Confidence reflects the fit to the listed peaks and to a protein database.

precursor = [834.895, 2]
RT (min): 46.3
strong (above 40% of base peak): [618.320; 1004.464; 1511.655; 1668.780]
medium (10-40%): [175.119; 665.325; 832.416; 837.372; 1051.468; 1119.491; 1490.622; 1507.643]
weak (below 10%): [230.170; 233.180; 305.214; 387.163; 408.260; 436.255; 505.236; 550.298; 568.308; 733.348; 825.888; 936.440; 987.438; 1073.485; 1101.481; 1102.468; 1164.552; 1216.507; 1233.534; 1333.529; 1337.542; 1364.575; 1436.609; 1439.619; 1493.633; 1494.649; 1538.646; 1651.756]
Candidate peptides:
1) [TMTpro]-MNN[Deamidated]GDVDLTNDR [firm, 99%]
PTMs: a TMTpro tag on the N-terminus and deamidation on N3
Calculated monoisotopic mass: 1667.7746 Da
Matched intensity: 70%
Cleavages seen: 8 of 11
From protein: Contactin-1 (Cntn1, Q63198)
Species: Rattus norvegicus
Explained peaks: 175.119 is y1+ | 305.214 is tag ion | 387.163 is y3-NH3+ | 408.260 is a1+ | 436.255 is b1+ | 505.236 is y4+ | 550.298 is b2+ | 618.320 is y5+ | 665.325 is b3+ | 733.348 is y6+ | 825.888 is precursor-H2O++ | 832.416 is y7+ | 837.372 is b5+ | 936.440 is b6+ | 987.438 is y9-NH3+ | 1004.464 is y9+ | 1051.468 is b7+ | 1101.481 is y10-H2O+ | 1102.468 is y10-NH3+ | 1119.491 is y10+ | 1164.552 is b8+ | 1216.507 is y11-NH3+ | 1233.534 is y11+ | 1668.780 is precursor+

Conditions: Biological source: Rattus norvegicus. Conditions of this sample: material: hippocampus; time: aged (70 weeks old at start); tmt mix: ethanol gavage and water gavage rats; fraction: 6. Enzyme: trypsin. Analysis was carried out on Q Exactive HF.